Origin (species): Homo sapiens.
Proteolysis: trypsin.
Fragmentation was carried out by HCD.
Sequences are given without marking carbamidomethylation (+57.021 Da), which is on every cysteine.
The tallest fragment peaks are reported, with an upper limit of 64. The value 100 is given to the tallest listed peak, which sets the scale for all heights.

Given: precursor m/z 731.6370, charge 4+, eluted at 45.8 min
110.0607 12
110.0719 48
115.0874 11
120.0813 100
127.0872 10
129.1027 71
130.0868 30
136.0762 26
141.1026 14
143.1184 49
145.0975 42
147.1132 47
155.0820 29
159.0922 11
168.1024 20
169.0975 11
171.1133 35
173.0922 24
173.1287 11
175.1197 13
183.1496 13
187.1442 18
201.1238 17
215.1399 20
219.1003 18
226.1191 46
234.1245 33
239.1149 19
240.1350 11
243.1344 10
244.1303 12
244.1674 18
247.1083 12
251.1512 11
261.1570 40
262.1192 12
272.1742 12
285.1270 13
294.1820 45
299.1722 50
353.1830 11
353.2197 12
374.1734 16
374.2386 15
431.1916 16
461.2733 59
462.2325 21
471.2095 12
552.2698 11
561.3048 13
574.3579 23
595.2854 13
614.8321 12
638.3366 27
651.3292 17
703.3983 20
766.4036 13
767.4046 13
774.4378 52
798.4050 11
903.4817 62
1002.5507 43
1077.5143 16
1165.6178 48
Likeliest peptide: KPTGLLHLLDEESNFPQATNQTLLDK selected as M+1 0.60; else another sequence or form 0.40
Observed mass: 2922.519 Da (M+1 peak)
What each peak is:
m/z 147.11: y1
m/z 614.83: y11 2+
m/z 129.10: y1-H2O
m/z 130.09: y1-NH3
m/z 244.13: y2-H2O
m/z 110.07: imm. H
m/z 120.08: imm. F